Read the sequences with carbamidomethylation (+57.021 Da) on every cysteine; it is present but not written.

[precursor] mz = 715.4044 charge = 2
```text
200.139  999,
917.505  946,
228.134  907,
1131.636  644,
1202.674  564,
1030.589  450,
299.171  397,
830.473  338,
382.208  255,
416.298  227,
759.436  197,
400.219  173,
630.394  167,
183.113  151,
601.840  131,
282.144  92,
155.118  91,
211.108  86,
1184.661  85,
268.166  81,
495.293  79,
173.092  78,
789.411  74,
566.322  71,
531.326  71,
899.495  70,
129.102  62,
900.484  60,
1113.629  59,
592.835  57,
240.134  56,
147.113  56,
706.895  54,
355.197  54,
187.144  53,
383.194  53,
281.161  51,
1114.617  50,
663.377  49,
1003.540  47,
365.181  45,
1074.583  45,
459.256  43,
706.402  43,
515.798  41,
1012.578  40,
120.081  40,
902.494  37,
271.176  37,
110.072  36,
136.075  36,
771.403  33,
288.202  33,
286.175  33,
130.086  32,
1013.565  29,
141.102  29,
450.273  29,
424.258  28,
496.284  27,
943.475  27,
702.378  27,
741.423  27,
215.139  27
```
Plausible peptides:
1. NLATLSAEVDRLK (0.99)
Molecular formula: C61H108N18O21
Precursor mass error: +0.4 ppm
Cleavages seen: 10 of 12
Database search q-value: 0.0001
Protein match: Apple domain-containing protein (DPMN_062230, A0A9D4C9F4)
Protein positions: 51-63
Taxon: Dreissena polymorpha
Measured neutral mass: 1428.794 Da
Order not fixed by the main ion series: N1-L2, R11-L12
What each peak is: 200.139: a2, 917.505: y8, 228.134: b2, 1131.636: y10, 1202.674: y11, 1030.589: y9, 299.171: b3, 830.473: y7, 382.208: b4-H2O, 416.298: y3, 759.436: y6, 400.219: b4, 630.394: y5, 601.840: y11++, 282.144: b3-NH3, 211.108: b2-NH3, 1184.661: y11-H2O, 268.166: int LAT-H2O, 495.293: b5-H2O, 173.092: int AT, 566.322: y10++, 531.326: y4, 129.102: y1-H2O, 900.484: y8-NH3, 1113.629: y10-H2O, 592.835: y11-H2O++, 147.113: y1, 706.895: parent-NH3++, 187.144: int TL-CO, 383.194: b4-NH3, 281.161: b3-H2O, 1114.617: y10-NH3, 459.256: y8++, 706.402: parent-H2O++, 515.798: y9++, 1012.578: y9-H2O, 271.176: a3, 286.175: int LAT, 130.086: y1-NH3, 1013.565: y9-NH3, 741.423: y6-H2O, 215.139: int TL

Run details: Taxonomy: Dreissena polymorpha. Protein digestion was performed with trypsin. For these measurements the instrument was Q Exactive HF.